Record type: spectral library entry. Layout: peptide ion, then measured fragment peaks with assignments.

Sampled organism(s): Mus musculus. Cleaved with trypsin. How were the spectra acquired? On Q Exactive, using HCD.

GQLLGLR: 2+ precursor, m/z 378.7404
60.05	94	?
70.07	140	?
72.08	135	?
75.06	542	?
84.04	84	Q-NH3 immonium
84.08	234	?
86.10	999	L/I immonium
110.07	70	?
120.08	189	?
129.07	154	?
129.10	177	?
130.09	107	?
136.08	146	?
141.07	113	?
147.11	176	?
152.03	98	?
157.13	493	?
158.09	101	a2
169.06	450	b2-NH3
175.12	284	y1
186.09	917	b2
199.18	89	?
235.09	70	?
251.09	85	?
254.15	114	?
291.12	175	?
299.17	107	b3
310.18	249	?
319.15	150	?
328.20	83	y3-NH3
333.16	106	?
341.22	89	?
345.22	488	y3
350.89	80	?
360.86	126	?
361.16	129	?
396.89	68	?
458.31	623	y4
571.39	747	y5
572.27	137	?
Certainty: 98%